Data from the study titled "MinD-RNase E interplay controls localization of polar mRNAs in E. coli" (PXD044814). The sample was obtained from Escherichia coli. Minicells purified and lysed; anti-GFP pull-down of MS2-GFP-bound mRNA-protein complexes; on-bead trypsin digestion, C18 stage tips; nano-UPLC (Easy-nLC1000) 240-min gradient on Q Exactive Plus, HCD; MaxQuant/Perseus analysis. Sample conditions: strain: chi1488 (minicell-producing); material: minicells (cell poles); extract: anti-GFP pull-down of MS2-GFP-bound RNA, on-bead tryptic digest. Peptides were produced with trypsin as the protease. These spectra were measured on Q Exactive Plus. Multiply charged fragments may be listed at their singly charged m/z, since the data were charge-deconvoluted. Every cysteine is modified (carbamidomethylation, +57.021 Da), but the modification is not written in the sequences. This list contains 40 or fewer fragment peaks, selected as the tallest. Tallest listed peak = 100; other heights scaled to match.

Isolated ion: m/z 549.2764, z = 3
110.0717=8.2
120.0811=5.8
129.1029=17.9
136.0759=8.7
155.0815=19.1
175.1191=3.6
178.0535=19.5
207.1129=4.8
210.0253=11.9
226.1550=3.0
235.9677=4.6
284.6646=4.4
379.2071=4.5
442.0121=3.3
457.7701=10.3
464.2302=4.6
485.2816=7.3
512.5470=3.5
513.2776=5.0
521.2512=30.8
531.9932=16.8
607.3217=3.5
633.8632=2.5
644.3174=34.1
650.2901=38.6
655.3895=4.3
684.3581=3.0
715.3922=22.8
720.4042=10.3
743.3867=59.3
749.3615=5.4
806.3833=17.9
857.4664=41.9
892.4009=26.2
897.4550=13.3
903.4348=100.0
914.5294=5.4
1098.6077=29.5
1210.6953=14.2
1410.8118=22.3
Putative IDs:
  IRNEMVPGVEGGMTR, 0.99
Mods: none
Molecular formula: C67H116N22O22S2
Matched intensity: 55%
Bonds covered: 9 of 14
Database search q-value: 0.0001
From protein: Aconitate hydratase A (acnA, P25516)
Location: 726-740
Observed mass: 1644.807 Da
Order not shown by the fragments: I1-E4, G12-T14
Annotation: 155.08 PG internal, 175.12 y1, 464.23 y4, 485.28 a4, 513.28 b4, 521.25 y5, 644.32 b5, 650.29 y6, 715.39 a6, 743.39 b6, 749.36 y7, 806.38 y8, 897.46 b8, 903.43 y9